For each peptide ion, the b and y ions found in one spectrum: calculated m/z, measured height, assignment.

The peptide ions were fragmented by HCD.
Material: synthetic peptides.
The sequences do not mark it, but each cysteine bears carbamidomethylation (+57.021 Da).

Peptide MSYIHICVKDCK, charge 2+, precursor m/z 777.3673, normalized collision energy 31
-----
(147.113,12) (y1)
(219.080,15) (b2)
(307.143,100) (y2)
(373.189,4) (b6 2+)
(382.143,53) (b3)
(422.170,36) (y3)
(495.227,11) (b4)
(530.257,55) (y8 2+)
(550.265,27) (y4)
(586.799,22) (y9 2+)
(624.299,7) (b10 2+)
(632.286,52) (b5)
(649.334,14) (y5)
(668.331,19) (y10 2+)
(704.315,11) (b11 2+)
(711.847,25) (y11 2+)
(745.370,35) (b6)
(809.364,70) (y6)
(905.401,14) (b7)
(922.448,62) (y7)
(1004.469,13) (b8)
(1059.507,91) (y8)
(1132.564,7) (b9)
(1172.591,15) (y9)
(1247.591,27) (b10)
(1335.655,5) (y10)
(1407.622,4) (b11)
(1422.687,3) (y11)
-----

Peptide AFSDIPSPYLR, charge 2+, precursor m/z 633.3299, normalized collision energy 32
-----
(175.119,4) (y1)
(219.113,19) (b2)
(306.145,4) (b3)
(366.706,3) (y6 2+)
(421.172,16) (b4)
(534.256,2) (b5)
(548.319,4) (y4)
(635.351,4) (y5)
(732.404,100) (y6)
(845.488,10) (y7)
(960.515,4) (y8)
(1047.547,12) (y9)
-----

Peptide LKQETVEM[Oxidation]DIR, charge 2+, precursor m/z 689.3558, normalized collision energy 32
-----
(175.119,14) (y1)
(242.186,46) (b2)
(288.203,100) (y2)
(370.245,27) (b3)
(403.230,5) (y3)
(440.216,3) (y7 2+)
(499.287,6) (b4)
(550.265,9) (y4)
(568.766,4) (y9 2+)
(600.335,2) (b5)
(632.814,38) (y10 2+)
(679.308,26) (y5)
(699.404,5) (b6)
(778.376,15) (y6)
(828.446,2) (b7)
(879.424,40) (y7)
(1008.467,44) (y8)
(1090.509,13) (b9)
(1136.525,72) (y9)
-----

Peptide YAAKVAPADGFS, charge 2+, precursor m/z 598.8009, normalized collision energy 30
-----
(106.050,15) (y1)
(235.108,44) (b2)
(253.118,56) (y2)
(306.145,11) (b3)
(351.203,2) (b7 2+)
(386.721,4) (b8 2+)
(425.167,14) (y4)
(434.240,10) (b4)
(444.235,6) (b9 2+)
(472.745,12) (b10 2+)
(496.204,7) (y5)
(533.308,24) (b5)
(593.257,72) (y6)
(604.345,70) (b6)
(664.294,9) (y7)
(701.398,5) (b7)
(772.435,33) (b8)
(887.462,6) (b9)
(891.457,7) (y9)
(944.484,100) (b10)
(962.494,20) (y10)
(1033.531,8) (y11)
(1091.552,4) (b11)
-----

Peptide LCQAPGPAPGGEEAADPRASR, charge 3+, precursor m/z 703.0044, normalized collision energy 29
-----
(274.122,17) (b2)
(293.675,18) (y5 2+)
(402.181,18) (b3)
(473.218,17) (b4)
(586.342,51) (y5)
(656.816,13) (y13 2+)
(740.861,7) (y15 2+)
(769.371,8) (y16 2+)
(817.898,100) (y17 2+)
(853.416,15) (y18 2+)
(917.446,8) (y19 2+)
(1312.624,1) (y13)
-----

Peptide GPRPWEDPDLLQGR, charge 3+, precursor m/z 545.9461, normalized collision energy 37
-----
(155.081,5) (b2)
(175.119,18) (y1)
(232.140,24) (y2)
(237.145,2) (y4 2+)
(297.661,6) (b5 2+)
(311.183,35) (b3)
(360.199,73) (y3)
(362.182,8) (b6 2+)
(399.727,27) (y7 2+)
(408.235,4) (b4)
(419.696,8) (b7 2+)
(468.222,3) (b8 2+)
(473.283,100) (y4)
(525.736,1) (b9 2+)
(582.278,2) (b10 2+)
(586.367,82) (y5)
(594.315,32) (b5)
(701.394,61) (y6)
(723.357,31) (b6)
(741.378,3) (y12 2+)
(798.447,48) (y7)
(838.384,84) (b7)
(913.474,4) (y8)
(1050.464,26) (b9)
(1163.548,4) (b10)
-----

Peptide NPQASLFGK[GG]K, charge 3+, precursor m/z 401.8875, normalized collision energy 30
-----
(147.113,15) (y1)
(195.129,6) (y2 2+)
(212.103,7) (b2)
(340.162,20) (b3)
(353.716,3) (y5 2+)
(389.251,100) (y2)
(397.232,2) (y6 2+)
(411.199,19) (b4)
(446.272,87) (y3)
(498.231,27) (b5)
(545.306,48) (y9 2+)
(593.341,66) (y4)
(611.315,7) (b6)
(706.425,9) (y5)
(793.457,7) (y6)
(864.494,6) (y7)
-----

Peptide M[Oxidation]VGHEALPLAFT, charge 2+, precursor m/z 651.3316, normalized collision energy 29
-----
(120.066,17) (y1)
(267.134,43) (y2)
(377.681,7) (b7 2+)
(426.208,93) (b8 2+)
(441.191,6) (b4)
(482.750,24) (b9 2+)
(518.268,23) (b10 2+)
(548.308,15) (y5)
(570.234,5) (b5)
(641.271,8) (b6)
(754.355,100) (b7)
(861.472,33) (y8)
(964.492,28) (b9)
(1035.529,58) (b10)
-----

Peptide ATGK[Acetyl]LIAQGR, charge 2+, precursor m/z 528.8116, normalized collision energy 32
-----
(173.092,13) (b2)
(175.119,3) (y1)
(232.140,13) (y2)
(360.199,15) (y3)
(400.219,17) (b4)
(414.259,5) (y7 2+)
(431.236,63) (y4)
(493.293,2) (y9 2+)
(513.303,8) (b5)
(544.320,84) (y5)
(626.387,1) (b6)
(657.404,100) (y6)
(827.510,9) (y7)
(884.531,43) (y8)
-----

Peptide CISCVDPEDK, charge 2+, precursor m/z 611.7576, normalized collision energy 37
-----
(147.113,5) (y1)
(262.140,31) (y2)
(274.122,14) (b2)
(361.154,8) (b3)
(391.182,4) (y3)
(488.235,100) (y4)
(603.262,12) (y5)
(702.330,6) (y6)
(862.361,7) (y7)
(949.393,29) (y8)
(1062.477,2) (y9)
-----

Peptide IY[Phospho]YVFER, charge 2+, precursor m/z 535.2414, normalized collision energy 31
-----
(175.119,17) (y1)
(304.162,8) (y2)
(357.121,57) (b2)
(451.230,33) (y3)
(520.184,19) (b3)
(550.298,25) (y4)
(619.253,4) (b4)
(713.362,100) (y5)
(956.391,83) (y6)
-----

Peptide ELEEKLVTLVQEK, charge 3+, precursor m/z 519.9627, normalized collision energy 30
-----
(147.113,8) (y1)
(243.134,7) (b2)
(252.145,4) (y4 2+)
(276.155,12) (y2)
(308.687,6) (y5 2+)
(359.211,6) (y6 2+)
(404.214,24) (y3)
(503.282,81) (y4)
(529.334,12) (y9 2+)
(593.856,10) (y10 2+)
(616.366,52) (y5)
(629.314,3) (b5)
(658.377,22) (y11 2+)
(706.388,16) (b12 2+)
(714.919,6) (y12 2+)
(717.414,100) (y6)
(742.398,9) (b6)
(816.483,18) (y7)
(841.467,3) (b7)
(929.567,9) (y8)
(942.514,2) (b8)
-----

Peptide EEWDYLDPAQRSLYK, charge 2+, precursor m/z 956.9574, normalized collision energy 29
-----
(147.113,6) (y1)
(259.092,9) (b2)
(310.176,11) (y2)
(445.172,3) (b3)
(481.775,7) (y8 2+)
(510.292,2) (y4)
(560.199,12) (b4)
(666.393,4) (y5)
(677.362,16) (y11 2+)
(723.262,10) (b5)
(734.875,5) (y12 2+)
(745.831,1) (b12 2+)
(794.452,2) (y6)
(827.915,18) (y13 2+)
(836.346,5) (b6)
(865.489,1) (y7)
(883.905,2) (b14 2+)
(892.436,5) (y14 2+)
(951.373,14) (b7)
(962.542,100) (y8)
(1077.569,19) (y9)
(1190.653,11) (y10)
(1353.716,6) (y11)
(1468.743,4) (y12)
(1603.739,4) (b13)
-----

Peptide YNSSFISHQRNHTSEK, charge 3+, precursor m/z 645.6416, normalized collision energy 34
-----
(147.113,34) (y1)
(278.114,60) (b2)
(363.187,23) (y3)
(464.235,29) (y4)
(601.294,14) (y5)
(612.297,37) (y10 2+)
(668.839,46) (y11 2+)
(742.374,49) (y12 2+)
(785.890,46) (y13 2+)
(829.406,100) (y14 2+)
(871.438,11) (y7)
(886.427,69) (y15 2+)
(999.497,17) (y8)
(1223.588,26) (y10)
-----